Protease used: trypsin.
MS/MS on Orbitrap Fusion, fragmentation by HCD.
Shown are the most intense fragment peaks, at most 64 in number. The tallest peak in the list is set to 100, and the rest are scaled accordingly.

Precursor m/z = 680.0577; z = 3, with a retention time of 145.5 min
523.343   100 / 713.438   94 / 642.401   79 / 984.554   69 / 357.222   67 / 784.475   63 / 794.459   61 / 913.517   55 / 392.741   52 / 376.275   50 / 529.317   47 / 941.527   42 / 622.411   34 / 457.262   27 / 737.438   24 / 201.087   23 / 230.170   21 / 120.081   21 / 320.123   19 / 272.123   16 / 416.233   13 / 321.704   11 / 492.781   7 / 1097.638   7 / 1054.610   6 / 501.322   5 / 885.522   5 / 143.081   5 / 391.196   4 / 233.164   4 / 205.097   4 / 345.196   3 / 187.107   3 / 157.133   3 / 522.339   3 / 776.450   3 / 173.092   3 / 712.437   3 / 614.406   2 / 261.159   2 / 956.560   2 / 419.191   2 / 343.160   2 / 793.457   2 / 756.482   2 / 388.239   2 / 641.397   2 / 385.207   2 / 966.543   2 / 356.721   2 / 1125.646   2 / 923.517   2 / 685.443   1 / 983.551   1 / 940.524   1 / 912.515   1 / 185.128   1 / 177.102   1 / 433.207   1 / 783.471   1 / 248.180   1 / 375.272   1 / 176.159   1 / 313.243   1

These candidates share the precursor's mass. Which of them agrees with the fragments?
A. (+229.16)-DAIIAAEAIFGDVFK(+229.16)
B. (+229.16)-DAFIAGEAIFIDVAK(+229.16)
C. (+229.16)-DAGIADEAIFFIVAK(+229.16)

A, sequence (+229.16)-DAIIAAEAIFGDVFK(+229.16). Counting the matched b and y ions gives 17 for A, 3 for B and 4 for C.

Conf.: very high
Peaks accounted for: 120.081 is imm(F), 143.081 is internal AA, 157.133 is internal AI-CO, 173.092 is internal AE-CO, 177.102 is internal FG-CO, 185.128 is internal AI, 201.087 is internal AE, 205.097 is internal FG, 230.170 is intact tag, 233.164 is internal IF-CO, 261.159 is internal IF, 272.123 is internal AAE, 320.123 is internal FGD, 343.160 is internal AAEA, 345.196 is b1, 376.275 is y1, 385.207 is internal IAAE, 388.239 is a2, 416.233 is b2, 419.191 is internal FGDV, 433.207 is internal IFGD, 501.322 is a3, 523.343 is y2, 529.317 is b3, 614.406 is a4, 622.411 is y3, 642.401 is b4, 685.443 is a5, 713.438 is b5, 737.438 is y4, 756.482 is a6, 776.450 is y5-H2O, 784.475 is b6, 794.459 is y5, 885.522 is a7, 913.517 is b7, 923.517 is y6-H2O, 941.527 is y6, 956.560 is a8, 966.543 is b8-H2O, 984.554 is b8, 1054.610 is y7, 1097.638 is b9, 1125.646 is y8